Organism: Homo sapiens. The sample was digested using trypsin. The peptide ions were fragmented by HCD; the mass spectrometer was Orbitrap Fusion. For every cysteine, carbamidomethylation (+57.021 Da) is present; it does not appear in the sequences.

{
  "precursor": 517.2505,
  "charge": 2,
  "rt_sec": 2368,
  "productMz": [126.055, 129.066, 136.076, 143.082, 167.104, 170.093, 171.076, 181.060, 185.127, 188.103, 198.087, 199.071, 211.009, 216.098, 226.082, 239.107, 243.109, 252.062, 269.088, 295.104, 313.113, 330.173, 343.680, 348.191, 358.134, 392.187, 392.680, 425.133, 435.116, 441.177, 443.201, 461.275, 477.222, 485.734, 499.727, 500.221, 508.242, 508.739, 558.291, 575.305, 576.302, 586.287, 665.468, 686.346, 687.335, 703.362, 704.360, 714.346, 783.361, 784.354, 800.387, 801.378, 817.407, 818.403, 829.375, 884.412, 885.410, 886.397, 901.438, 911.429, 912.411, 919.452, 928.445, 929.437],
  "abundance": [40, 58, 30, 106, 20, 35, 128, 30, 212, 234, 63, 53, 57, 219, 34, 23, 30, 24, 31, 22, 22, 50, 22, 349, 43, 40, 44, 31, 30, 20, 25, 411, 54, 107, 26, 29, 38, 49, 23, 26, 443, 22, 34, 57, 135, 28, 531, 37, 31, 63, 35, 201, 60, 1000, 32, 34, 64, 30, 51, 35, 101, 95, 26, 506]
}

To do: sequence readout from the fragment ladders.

Neutral mass 1032.486 Da (precursor m/z 517.2505, 2+).

The y series is read from the C-terminus and starts from water plus a proton (19.018):
y1 185.127: +166.109 = R(+10.01)
y2 348.191: +163.064 = Y
y3 461.275: +113.084 = L/I
y4 576.302: +115.027 = D
y5 704.360: +128.058 = Q
y6 818.403: +114.043 = N
y7 919.452: +101.049 = T
From: last y ion; to: whole peptide (MH+); difference: 114.04 = N

The peptide assignment is NTNQDIYR[Label:13C(6)15N(4)], for which the calculated mass is 1032.486 Da. Caveat: nothing in these steps tells L from I.

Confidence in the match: 0.99
Fragment assignments:
imm. Y	136.076
y1	185.127
a2	188.103
b2-18	198.087
b2-17	199.071
b2	216.098
int NQ	243.109
b3-17	313.113
y5-18(2+)	343.680
y2	348.191
int NQD	358.134
b4-17	441.177
y3	461.275
precursor-18(2+)	508.242
precursor-17(2+)	508.739
y4-18	558.291
y4	576.302
y5-18	686.346
y5-17	687.335
y5	704.360
y6-18	800.387
y6-17	801.378
y6	818.403
y7-18	901.438
y7	919.452